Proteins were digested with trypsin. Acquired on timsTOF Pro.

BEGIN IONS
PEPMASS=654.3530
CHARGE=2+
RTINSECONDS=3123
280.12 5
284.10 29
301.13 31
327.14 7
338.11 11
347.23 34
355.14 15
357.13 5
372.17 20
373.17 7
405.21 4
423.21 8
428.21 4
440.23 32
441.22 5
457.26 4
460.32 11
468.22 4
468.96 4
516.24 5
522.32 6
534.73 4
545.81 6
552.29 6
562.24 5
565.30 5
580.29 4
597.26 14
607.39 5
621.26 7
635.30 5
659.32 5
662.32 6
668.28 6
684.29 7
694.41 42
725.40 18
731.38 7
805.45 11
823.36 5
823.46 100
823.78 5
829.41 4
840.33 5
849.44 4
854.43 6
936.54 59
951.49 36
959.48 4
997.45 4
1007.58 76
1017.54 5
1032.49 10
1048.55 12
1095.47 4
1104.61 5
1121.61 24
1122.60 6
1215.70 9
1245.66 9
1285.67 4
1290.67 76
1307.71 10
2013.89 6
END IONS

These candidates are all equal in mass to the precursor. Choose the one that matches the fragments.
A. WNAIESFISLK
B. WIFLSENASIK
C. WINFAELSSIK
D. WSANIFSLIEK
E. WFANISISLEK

WNAIESFISLK, candidate A. For the b and y ions, the match counts are 10 for A, 2 for B, 2 for C, 1 for D and 1 for E.

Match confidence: 99%
Fragment assignments: b2-NH3 at 284.10, b2 at 301.13, y3 at 347.23, b3-NH3 at 355.14, b3 at 372.17, y4 at 460.32, b4-NH3 at 468.22, b5-NH3 at 597.26, y5 at 607.39, b6-NH3 at 684.29, y6 at 694.41, y7-H2O at 805.45, y7 at 823.46, y8 at 936.54, y9 at 1007.58, y10-NH3 at 1104.61, y10 at 1121.61, precursor at 1307.71